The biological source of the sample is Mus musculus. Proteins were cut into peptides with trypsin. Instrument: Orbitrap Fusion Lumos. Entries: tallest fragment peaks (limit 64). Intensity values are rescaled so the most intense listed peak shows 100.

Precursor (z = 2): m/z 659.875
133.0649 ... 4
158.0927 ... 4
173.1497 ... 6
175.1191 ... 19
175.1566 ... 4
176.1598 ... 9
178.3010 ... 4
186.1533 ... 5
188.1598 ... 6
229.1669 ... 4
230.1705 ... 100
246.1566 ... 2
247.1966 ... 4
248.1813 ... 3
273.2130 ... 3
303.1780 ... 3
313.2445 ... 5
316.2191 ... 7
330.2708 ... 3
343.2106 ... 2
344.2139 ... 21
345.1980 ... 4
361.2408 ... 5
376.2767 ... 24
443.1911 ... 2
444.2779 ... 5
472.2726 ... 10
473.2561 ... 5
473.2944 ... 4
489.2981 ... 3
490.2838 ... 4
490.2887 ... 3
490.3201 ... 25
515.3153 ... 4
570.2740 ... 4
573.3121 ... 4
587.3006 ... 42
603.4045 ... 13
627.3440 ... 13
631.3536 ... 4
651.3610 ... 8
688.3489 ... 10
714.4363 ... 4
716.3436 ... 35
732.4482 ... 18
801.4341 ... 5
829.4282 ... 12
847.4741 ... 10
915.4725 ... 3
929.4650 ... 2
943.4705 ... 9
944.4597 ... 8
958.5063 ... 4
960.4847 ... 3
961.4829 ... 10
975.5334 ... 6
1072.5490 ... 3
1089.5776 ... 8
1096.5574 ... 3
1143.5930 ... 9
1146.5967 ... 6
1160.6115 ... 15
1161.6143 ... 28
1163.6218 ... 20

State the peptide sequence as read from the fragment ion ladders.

In neutral form, the 2+ precursor at m/z 659.875 has a mass of 1317.735 Da.

y-ion series, C-terminus onward, starting at 19.018 (water plus a proton):
y1 376.2767: +357.2589 = K(+229.16)
y2 490.3201: +114.0434 = N
y3 603.4045: +113.0844 = L/I
y4 732.4482: +129.0437 = E
y5 847.4741: +115.0259 = D
y6 975.5334: +128.0593 = Q
Remainder from the last y ion to MH+: 343.21 = N with the terminal +229.16

b series | from N-terminus | start H+ (1.007):
b1 344.2139: +343.2066 = N with the terminal +229.16
b2 472.2726: +128.0587 = Q
b3 587.3006: +115.0280 = D
b4 716.3436: +129.0430 = E
b5 829.4282: +113.0846 = L/I
b6 943.4705: +114.0423 = N
What remains between the final b ion and the whole peptide (MH+, less water)? 357.26 = K(+229.16)

The peptide [TMT6plex]-NQDEINK[TMT6plex] is the match, with a theoretical mass of 1317.729 Da. The ladders do not distinguish L from I.

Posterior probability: 0.99
Annotated peaks: y1 376.2767, y2 490.3201, y3 603.4045, y4 732.4482, y5 847.4741, y6 975.5334, b1 344.2139, b2 472.2726, b3 587.3006, b4 716.3436, b5 829.4282, b6 943.4705, y2-NH3 473.2944, y4-H2O 714.4363, y6-NH3 958.5063, b3-NH3 570.2740, a1 316.2191, a2 444.2779, a4 688.3489, a5 801.4341, a6 915.4725, precursor-NH3 2+ 651.3610, whole tag 230.1705